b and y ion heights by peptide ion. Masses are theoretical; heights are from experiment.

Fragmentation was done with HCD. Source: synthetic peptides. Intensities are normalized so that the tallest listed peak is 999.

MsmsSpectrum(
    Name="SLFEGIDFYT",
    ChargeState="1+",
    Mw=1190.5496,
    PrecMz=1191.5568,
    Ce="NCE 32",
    data=[(201.123,972,"b2"),(348.192,986,"b3"),(430.197,40,"y3"),(477.234,426,"b4"),(534.256,999,"b5"),(545.224,13,"y4"),(647.340,240,"b6"),(762.367,253,"b7"),(909.435,53,"b8")]
)

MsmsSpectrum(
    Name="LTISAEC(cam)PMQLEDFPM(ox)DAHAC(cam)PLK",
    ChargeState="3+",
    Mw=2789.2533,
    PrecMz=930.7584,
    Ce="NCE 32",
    data=[(147.113,220,"y1"),(215.139,999,"b2"),(260.197,80,"y2"),(328.223,50,"b3"),(357.250,749,"y3"),(363.192,40,"y6++"),(398.710,50,"y7++"),(415.255,140,"b4"),(517.280,420,"y4"),(529.742,70,"y9++"),(578.268,450,"y10++"),(588.317,420,"y5"),(615.335,90,"b6"),(651.802,100,"y11++"),(725.376,400,"y6"),(775.365,100,"b7"),(796.413,579,"y7"),(830.379,100,"y14++"),(894.408,80,"y15++"),(911.440,200,"y8"),(1003.459,40,"b9"),(1008.455,529,"y17++"),(1058.476,90,"y9"),(1088.470,130,"y18++"),(1131.517,40,"b10"),(1137.497,50,"b20++"),(1155.529,849,"y10"),(1232.026,70,"y21++"),(1302.597,300,"y11"),(1417.624,220,"y12"),(1546.667,230,"y13"),(1659.750,190,"y14"),(1787.809,50,"y15")]
)

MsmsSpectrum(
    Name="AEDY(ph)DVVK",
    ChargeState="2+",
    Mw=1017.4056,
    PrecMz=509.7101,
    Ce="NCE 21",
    data=[(147.113,70,"y1"),(201.087,420,"b2"),(246.181,30,"y2"),(316.114,50,"b3"),(345.250,20,"y3"),(409.670,20,"y6++"),(460.277,20,"y4"),(474.192,170,"y7++"),(674.171,20,"b5"),(703.306,90,"y5"),(773.239,30,"b6"),(818.333,999,"y6"),(872.307,30,"b7"),(947.376,40,"y7")]
)

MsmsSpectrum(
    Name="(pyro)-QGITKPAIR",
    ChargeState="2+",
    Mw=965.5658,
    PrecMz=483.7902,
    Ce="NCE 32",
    data=[(175.119,110,"y1"),(228.650,10,"y4++"),(282.145,40,"b3"),(288.203,10,"y2"),(292.698,50,"y5++"),(343.221,50,"y6++"),(359.240,30,"y3"),(383.193,100,"b4"),(456.293,999,"y4"),(584.388,140,"y5"),(679.377,10,"b7"),(685.436,100,"y6")]
)

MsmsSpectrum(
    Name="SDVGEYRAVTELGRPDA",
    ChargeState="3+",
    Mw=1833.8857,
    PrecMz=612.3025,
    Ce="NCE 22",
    data=[(203.066,160,"b2"),(302.135,150,"y3"),(314.674,20,"y6++"),(359.156,30,"b4"),(379.196,10,"y7++"),(404.185,10,"b7++"),(429.719,90,"y8++"),(439.704,50,"b8++"),(458.236,20,"y4"),(488.199,30,"b5"),(489.238,70,"b9++"),(515.257,290,"y5"),(539.762,60,"b10++"),(592.823,40,"y11++"),(604.283,80,"b11++"),(628.341,150,"y6"),(660.825,50,"b12++"),(674.354,190,"y12++"),(738.876,110,"y13++"),(757.384,80,"y7"),(767.386,999,"y14++"),(816.921,390,"y15++"),(858.432,180,"y8"),(873.426,10,"b16++"),(874.434,30,"y16++"),(878.400,60,"b8"),(977.469,60,"b9"),(1078.516,10,"b10"),(1207.559,30,"b11")]
)

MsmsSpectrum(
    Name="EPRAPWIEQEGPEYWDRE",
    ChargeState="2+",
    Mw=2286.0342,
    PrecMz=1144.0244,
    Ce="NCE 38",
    data=[(148.060,40,"y1"),(227.103,170,"b2"),(304.162,629,"y2"),(383.204,170,"b3"),(768.331,230,"y5"),(850.457,130,"b7"),(979.500,70,"b8"),(994.427,80,"y7"),(1051.448,370,"y8"),(1070.498,90,"b17++"),(1079.503,999,"y17++"),(1107.558,130,"b9"),(1180.491,60,"y9"),(1236.601,60,"b10"),(1308.549,130,"y10"),(1390.675,60,"b12"),(1437.592,90,"y11"),(1833.808,100,"y14"),(1904.845,60,"y15")]
)